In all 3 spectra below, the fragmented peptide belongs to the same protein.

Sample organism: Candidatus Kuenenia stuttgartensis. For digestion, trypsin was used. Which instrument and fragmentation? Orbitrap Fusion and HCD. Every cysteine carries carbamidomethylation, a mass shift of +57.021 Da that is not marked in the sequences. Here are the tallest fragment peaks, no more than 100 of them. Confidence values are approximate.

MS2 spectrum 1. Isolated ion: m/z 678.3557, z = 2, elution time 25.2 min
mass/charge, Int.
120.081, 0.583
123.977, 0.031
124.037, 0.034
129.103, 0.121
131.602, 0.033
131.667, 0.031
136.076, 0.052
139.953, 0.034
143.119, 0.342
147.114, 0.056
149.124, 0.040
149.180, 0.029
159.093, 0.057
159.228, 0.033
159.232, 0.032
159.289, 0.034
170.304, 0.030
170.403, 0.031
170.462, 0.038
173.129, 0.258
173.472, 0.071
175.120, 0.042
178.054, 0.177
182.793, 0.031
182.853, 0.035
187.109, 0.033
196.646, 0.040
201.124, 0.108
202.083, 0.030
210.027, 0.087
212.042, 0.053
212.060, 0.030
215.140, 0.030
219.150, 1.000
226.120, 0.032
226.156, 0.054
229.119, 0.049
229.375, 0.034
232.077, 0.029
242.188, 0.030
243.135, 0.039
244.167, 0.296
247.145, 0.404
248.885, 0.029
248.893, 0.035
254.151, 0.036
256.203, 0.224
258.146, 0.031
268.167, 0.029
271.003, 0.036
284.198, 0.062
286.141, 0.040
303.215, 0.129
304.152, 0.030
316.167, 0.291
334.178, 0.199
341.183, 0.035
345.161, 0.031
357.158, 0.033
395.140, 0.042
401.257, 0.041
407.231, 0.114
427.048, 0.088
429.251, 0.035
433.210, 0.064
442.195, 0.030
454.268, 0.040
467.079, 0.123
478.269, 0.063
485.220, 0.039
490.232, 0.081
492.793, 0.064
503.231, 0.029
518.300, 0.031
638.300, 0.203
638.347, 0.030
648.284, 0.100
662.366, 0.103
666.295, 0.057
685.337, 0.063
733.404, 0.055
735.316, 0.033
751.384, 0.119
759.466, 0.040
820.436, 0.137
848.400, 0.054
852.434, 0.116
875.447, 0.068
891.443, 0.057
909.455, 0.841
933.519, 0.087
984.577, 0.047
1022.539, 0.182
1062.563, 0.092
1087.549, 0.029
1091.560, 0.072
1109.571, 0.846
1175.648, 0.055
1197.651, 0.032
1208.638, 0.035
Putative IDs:
  FVSIGTICAYPK	confident
Ions assigned:
120.081 immonium F
129.103 y1-H2O
136.076 immonium Y
147.114 y1
173.129 internal SI-CO
187.109 internal VS
201.124 internal SI
215.140 internal TI
219.150 a2
226.156 y2-H2O
232.077 internal CA
244.167 y2
247.145 b2
258.146 internal SIG
316.167 b3-H2O
334.178 b3
345.161 internal ICA
395.140 internal CAY
407.231 y3
429.251 b4-H2O
478.269 y4
638.300 y5
751.384 y6
852.434 y7
891.443 y8-H2O
909.455 y8
1022.539 y9
1091.560 y10-H2O
1109.571 y10
1208.638 y11

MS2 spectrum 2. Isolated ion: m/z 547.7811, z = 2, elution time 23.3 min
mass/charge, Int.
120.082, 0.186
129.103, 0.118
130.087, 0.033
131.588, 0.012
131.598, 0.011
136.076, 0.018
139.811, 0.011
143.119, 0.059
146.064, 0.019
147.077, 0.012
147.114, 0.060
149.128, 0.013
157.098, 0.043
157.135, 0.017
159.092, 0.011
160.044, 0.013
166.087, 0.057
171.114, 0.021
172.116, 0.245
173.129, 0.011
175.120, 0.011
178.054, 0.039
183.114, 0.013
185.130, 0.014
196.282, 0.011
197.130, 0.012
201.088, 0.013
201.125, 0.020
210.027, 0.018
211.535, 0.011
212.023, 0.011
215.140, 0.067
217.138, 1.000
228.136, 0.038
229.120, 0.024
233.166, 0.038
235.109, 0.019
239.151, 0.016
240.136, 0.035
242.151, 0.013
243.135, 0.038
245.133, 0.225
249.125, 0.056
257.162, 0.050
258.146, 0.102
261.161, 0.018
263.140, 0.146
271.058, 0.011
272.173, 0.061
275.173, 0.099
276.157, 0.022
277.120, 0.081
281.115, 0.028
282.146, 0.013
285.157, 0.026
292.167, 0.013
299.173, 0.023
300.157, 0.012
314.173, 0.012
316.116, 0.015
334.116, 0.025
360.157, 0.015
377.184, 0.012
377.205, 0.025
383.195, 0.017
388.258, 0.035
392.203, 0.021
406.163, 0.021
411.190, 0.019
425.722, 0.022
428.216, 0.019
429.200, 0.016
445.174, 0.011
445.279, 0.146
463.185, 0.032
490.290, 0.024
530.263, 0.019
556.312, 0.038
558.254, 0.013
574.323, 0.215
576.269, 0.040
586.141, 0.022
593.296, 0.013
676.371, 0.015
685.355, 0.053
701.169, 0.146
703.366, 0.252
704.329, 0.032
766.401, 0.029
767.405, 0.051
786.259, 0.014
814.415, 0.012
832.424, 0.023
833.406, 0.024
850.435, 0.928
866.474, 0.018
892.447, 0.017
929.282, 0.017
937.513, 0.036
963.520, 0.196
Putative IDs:
  MLFEEGLQK	confident
Ions assigned:
120.082 immonium F
129.103 y1-H2O
130.087 y1-NH3
143.119 internal GL-CO
147.114 y1
171.114 internal GL
217.138 a2
233.166 internal LF-CO
242.151 internal LQ
245.133 b2
249.125 internal FE-CO
257.162 y2-H2O
258.146 y2-NH3
261.161 internal LF
275.173 y2
277.120 internal FE
282.146 internal EGL-H2O
299.173 internal GLQ
300.157 internal EGL
316.116 internal EEG
388.258 y3
392.203 b3
406.163 internal FEE
425.722 y7++
428.216 internal EGLQ
429.200 internal EEGL
445.279 y4
463.185 internal FEEG
556.312 y5-H2O
574.323 y5
685.355 y6-H2O
703.366 y6
832.424 y7-H2O
833.406 y7-NH3
850.435 y7
963.520 y8

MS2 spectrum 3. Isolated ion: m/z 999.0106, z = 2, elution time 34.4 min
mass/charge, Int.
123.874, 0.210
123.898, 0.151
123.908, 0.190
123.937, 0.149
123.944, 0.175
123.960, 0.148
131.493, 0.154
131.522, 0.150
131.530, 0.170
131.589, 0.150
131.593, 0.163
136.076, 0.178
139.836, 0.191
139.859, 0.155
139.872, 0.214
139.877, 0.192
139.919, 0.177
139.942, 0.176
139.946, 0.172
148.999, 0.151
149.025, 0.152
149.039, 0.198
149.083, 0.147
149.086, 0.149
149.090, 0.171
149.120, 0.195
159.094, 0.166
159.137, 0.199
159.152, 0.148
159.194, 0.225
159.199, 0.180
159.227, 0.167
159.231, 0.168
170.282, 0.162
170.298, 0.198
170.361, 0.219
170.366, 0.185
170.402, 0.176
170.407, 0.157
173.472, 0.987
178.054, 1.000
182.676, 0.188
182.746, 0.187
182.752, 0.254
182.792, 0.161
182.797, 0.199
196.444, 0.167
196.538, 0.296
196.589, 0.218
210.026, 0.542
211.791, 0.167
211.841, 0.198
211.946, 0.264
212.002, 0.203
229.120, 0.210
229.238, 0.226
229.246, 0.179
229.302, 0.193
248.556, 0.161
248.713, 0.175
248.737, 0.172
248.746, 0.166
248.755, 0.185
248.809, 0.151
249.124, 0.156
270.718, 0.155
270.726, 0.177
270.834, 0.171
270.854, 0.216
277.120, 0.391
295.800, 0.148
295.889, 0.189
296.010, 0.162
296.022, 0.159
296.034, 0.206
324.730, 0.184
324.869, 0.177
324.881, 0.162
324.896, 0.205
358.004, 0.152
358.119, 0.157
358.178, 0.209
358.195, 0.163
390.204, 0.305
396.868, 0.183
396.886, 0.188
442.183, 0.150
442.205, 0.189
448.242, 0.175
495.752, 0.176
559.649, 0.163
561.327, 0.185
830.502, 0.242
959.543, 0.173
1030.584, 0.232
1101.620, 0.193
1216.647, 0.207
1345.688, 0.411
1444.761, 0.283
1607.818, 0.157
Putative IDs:
  EFLYVEDAAEGIVLATEK	confident
Ions assigned:
136.076 immonium Y
249.124 a2
277.120 b2
390.204 b3
448.242 y4
561.327 y5
830.502 y8
959.543 y9
1030.584 y10
1101.620 y11
1216.647 y12
1345.688 y13
1444.761 y14
1607.818 y15

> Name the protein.
GDP-L-fucose synthase (wcaG, Q1PYG4, Kuenenia stuttgartiensis).

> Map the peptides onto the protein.
FVSIGTICAYPK (105-116), EFLYVEDAAEGIVLATEK (228-245), MLFEEGLQK (309-317).

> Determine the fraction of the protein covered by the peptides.
That is 39 of 331 residues, so 12%.